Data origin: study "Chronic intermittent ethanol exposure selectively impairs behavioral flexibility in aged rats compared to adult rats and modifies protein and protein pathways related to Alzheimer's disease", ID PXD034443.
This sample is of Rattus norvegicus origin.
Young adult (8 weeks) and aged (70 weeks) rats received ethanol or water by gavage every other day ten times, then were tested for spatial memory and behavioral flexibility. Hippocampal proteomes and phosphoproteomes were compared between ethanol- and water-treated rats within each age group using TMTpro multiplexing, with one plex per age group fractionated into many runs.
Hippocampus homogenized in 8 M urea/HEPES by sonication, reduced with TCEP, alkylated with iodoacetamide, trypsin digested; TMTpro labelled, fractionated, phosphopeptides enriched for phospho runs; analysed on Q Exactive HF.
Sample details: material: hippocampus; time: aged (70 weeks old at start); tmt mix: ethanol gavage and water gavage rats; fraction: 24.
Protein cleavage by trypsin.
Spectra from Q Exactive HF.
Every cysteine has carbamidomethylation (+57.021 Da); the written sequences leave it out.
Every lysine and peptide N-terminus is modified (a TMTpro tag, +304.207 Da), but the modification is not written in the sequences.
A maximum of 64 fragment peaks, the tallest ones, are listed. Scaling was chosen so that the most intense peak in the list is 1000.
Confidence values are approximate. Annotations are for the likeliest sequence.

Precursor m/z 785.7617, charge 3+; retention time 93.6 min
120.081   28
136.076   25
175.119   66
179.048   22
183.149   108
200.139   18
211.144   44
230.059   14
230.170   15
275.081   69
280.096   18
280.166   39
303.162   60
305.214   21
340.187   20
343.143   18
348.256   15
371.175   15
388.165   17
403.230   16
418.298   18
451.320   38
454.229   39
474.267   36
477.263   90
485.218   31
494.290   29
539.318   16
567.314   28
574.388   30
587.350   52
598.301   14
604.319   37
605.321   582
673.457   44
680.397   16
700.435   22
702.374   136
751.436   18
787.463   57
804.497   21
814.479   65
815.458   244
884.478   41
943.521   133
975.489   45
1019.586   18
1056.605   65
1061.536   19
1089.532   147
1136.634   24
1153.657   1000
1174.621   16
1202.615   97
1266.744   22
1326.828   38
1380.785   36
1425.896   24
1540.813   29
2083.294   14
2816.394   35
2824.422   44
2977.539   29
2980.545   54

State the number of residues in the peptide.
18 residues.

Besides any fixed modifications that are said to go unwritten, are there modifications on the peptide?
Negative.

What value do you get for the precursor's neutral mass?
By the relation M = (m/z − 1.00728) × 3, M is 2354.263 Da.

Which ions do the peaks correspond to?
175.119 → y1 +R
403.230 → y3 +VE
474.267 → y4 +A
587.350 → y5 +L
700.435 → y6 +I
814.479 → y7 +N
943.521 → y8 +E
1056.605 → y9 +I
1153.657 → y10 +P
1266.744 → y11 +I
1380.785 → y12 +N
1540.813 → y13 +C
477.263 → b2 +GD
605.321 → b3 +Q
702.374 → b4 +P
815.458 → b5 +L
975.489 → b6 +C
1089.532 → b7 +N
1202.615 → b8 +I
1136.634 → y10-NH3
787.463 → a5
1061.536 → a7
1174.621 → a8
183.149 → internal PL-CO
211.144 → internal PL
275.081 → internal CN
340.187 → internal PIE
371.175 → internal PLC
388.165 → internal LCN
454.229 → internal DQPL
485.218 → internal PLCN
567.314 → internal PIENI
598.301 → internal PLCNI
680.397 → internal PIENIL
305.214 → tag ion

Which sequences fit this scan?
GDQPLCNIPIENILAVER
Confidence in the match: 99%

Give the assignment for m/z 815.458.
That's b5 at m/z 815.458, in other words the first 5 residues (GDQPL), charge 1+.

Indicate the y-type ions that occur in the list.
y1, y3, y4, y5, y6, y7, y8, y9, y10, y11, y12 and y13.